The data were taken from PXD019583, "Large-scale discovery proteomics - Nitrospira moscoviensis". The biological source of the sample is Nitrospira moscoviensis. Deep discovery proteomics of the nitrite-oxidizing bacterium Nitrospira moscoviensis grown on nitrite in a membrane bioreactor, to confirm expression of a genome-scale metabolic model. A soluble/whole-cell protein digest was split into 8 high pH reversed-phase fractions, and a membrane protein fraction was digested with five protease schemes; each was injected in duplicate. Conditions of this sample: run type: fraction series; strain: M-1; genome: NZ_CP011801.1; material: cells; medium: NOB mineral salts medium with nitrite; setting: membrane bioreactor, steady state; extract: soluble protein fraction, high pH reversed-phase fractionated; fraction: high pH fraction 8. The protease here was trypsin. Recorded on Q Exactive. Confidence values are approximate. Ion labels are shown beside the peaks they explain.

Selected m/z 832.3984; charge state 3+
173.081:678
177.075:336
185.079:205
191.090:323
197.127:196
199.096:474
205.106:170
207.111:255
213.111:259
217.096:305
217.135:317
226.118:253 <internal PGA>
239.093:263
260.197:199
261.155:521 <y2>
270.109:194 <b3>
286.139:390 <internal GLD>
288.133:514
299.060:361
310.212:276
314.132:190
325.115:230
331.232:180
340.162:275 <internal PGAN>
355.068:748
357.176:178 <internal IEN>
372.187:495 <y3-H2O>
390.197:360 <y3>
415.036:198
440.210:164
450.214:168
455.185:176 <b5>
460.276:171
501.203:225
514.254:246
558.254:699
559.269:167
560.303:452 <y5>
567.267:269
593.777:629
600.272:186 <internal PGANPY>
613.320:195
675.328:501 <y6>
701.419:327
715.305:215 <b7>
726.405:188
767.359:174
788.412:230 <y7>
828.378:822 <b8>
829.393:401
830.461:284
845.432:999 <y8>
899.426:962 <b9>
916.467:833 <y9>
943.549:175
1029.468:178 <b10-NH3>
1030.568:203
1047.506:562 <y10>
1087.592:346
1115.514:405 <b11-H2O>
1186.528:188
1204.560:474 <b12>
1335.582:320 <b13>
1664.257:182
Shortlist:
#1 DPGANPYLAFSAMLMAGLDGIENK - firm, 99%
Chemical formula: C110H171N27O35S2 | Calculated mass: 2494.1872 Da | Intensity explained: 45% | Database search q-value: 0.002 | From protein: Glutamine synthetase (glnA, A0A0K2G9R8)